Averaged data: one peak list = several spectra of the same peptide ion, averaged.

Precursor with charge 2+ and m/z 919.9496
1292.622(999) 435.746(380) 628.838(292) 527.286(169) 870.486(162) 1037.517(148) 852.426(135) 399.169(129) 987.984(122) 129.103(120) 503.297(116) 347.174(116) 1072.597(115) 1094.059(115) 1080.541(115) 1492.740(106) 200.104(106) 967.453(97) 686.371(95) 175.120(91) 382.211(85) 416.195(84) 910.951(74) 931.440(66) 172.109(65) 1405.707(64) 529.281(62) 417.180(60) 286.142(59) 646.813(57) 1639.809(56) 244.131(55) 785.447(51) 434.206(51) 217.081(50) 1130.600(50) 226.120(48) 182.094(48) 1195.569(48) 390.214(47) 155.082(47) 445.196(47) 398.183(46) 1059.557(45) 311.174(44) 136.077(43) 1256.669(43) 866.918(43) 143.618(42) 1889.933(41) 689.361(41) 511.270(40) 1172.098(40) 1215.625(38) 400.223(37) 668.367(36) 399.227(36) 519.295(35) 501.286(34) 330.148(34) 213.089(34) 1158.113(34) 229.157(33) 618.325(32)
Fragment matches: {"y1": 175.120, "y3": 390.214, "y4": 503.297, "y5": 618.325, "y6": 689.361, "y7": 852.426, "y8": 967.453, "y9": 1080.541, "y10": 1195.569, "y11": 1292.622, "y11++": 646.813, "y12": 1405.707, "y13": 1492.740, "y14": 1639.809, "b2": 200.104, "b3": 347.174, "b4": 434.206, "b2-H2O": 182.094, "b3-NH3": 330.148, "b4-H2O": 416.195, "b4-NH3": 417.180, "b5-H2O": 529.281, "a2": 172.109, "prec-H2O++": 910.951, "internal PD": 213.089, "imm(Y)": 136.077}
Proposed sequence: QAFSLPDIDYADISQR [99%]
Monoisotopic mass: 1837.8846 Da
Matched intensity: 47%
Backbone bonds with an ion: 13 of 15
Source protein: Protein YhjR (yhjR, P0ADJ3)
Protein positions: 27-42
Species: Escherichia coli
Order taken from the database: Q1-A2, S14-Q15

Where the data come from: The sample was prepared from Escherichia coli. Spectra were acquired by HCD fragmentation.